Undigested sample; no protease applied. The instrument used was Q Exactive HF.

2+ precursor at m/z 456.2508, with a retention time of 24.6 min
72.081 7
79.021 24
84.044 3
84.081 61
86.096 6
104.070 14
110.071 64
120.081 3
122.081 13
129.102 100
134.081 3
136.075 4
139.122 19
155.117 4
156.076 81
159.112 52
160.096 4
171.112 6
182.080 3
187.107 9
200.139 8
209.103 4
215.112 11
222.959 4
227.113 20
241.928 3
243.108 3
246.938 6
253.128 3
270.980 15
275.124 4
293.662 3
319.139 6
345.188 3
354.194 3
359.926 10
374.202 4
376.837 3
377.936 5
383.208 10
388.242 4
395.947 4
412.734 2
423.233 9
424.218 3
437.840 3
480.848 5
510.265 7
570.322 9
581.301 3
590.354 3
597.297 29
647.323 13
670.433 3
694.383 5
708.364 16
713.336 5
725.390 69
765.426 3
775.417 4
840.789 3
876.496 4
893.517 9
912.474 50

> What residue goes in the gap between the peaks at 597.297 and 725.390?
Delta = 128.093; match: lysine (K) (residue mass 128.095).

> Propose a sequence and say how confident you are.
SVKSSPVAH
Match confidence: 0.99
Next best: -

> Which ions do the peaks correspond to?
72.08 (immonium V) | 84.08 (immonium K-NH3) | 110.07 (immonium H) | 156.08 (y1) | 159.11 (a2) | 171.11 (internal VA) | 187.11 (b2) | 209.10 (y2-H2O) | 227.11 (y2) | 293.66 (b6(2+)) | 354.19 (y7-H2O(2+)) | 412.73 (y8(2+)) | 423.23 (y4) | 510.27 (y5) | 597.30 (y6) | 708.36 (y7-NH3) | 725.39 (y7)

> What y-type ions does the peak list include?
y1, y2, y4, y5, y6, y7 and y8.

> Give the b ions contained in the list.
b2 and b6.

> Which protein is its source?
Tetratricopeptide repeat protein 17 (TTC17, Q96AE7, Homo sapiens), residues 471 to 479.